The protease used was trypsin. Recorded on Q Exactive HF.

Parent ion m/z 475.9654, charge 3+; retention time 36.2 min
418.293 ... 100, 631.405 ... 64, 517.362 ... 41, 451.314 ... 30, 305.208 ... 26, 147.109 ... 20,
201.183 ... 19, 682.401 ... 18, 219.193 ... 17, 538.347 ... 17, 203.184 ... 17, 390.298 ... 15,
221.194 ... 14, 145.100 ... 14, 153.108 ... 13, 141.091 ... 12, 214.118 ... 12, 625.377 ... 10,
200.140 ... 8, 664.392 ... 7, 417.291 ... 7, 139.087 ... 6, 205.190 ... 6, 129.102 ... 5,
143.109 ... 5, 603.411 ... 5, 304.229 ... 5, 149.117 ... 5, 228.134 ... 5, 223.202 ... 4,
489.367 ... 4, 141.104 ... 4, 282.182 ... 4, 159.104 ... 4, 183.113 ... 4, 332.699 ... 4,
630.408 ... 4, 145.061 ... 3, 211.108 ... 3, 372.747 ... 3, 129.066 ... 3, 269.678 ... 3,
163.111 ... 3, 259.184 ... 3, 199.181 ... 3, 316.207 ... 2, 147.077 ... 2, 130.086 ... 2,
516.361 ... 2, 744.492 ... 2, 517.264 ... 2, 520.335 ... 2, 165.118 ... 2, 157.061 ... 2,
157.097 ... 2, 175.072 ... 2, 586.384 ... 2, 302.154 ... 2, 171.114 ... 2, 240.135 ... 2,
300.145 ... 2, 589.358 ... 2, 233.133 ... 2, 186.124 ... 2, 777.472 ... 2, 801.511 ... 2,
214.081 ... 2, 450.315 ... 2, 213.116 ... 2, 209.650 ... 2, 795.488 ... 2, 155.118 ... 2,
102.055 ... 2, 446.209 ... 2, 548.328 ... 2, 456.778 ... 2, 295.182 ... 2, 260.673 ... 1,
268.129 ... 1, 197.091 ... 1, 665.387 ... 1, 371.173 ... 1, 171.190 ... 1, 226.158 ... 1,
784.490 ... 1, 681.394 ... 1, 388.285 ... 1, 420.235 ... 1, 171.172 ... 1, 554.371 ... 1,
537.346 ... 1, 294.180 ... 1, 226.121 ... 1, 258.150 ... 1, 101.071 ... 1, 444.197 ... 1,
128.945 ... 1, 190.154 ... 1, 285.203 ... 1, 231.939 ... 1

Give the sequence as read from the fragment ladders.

The precursor, m/z 475.9654 with charge state 3+, has neutral mass 1424.874 Da.

y series from the C-terminal end, starting value H2O + H+ (19.018):
y1 451.314: +432.296 = K(+304.21)
y2 538.347: +87.033 = S
y3 625.377: +87.030 = S
y4 682.401: +57.024 = G
y5 795.488: +113.087 = L/I
Last y -> MH+ (whole peptide): 630.39 = a stretch of undetermined residues

Start at 1.007 (a proton) and follow the b series from the N-terminus:
b1 418.293: +417.286 = L/I with the terminal +304.21
b2 517.362: +99.069 = V
b3 631.405: +114.043 = N
b4 744.492: +113.087 = L/I
b5 801.511: +57.019 = G
Whole peptide (MH+, less water) minus the last b ion: 606.36 = a stretch of undetermined residues

Record: peptide (itraq8)-IVNLGSSK(itraq8), matched; mass 1424.881 Da, calculated. The ladders do not distinguish L from I.

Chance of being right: 99%
Matched peaks: 418.293: b1 | 631.405: b3 | 517.362: b2 | 451.314: y1 | 305.208: tag ion | 682.401: y4 | 538.347: y2 | 390.298: a1 | 214.118: internal VN | 625.377: y3 | 200.140: internal NL-CO | 664.392: y4-H2O | 603.411: a3 | 228.134: internal NL | 489.367: a2 | 332.699: y4-H2O++ | 145.061: internal GS | 269.678: y2++ | 147.077: internal SS-CO | 744.492: b4 | 520.335: y2-H2O | 157.061: internal SS-H2O | 175.072: internal SS | 186.124: internal VN-CO | 777.472: y5-H2O | 801.511: b5 | 795.488: y5 | 260.673: y2-H2O++ | 226.158: y1++ | 784.490: b5-NH3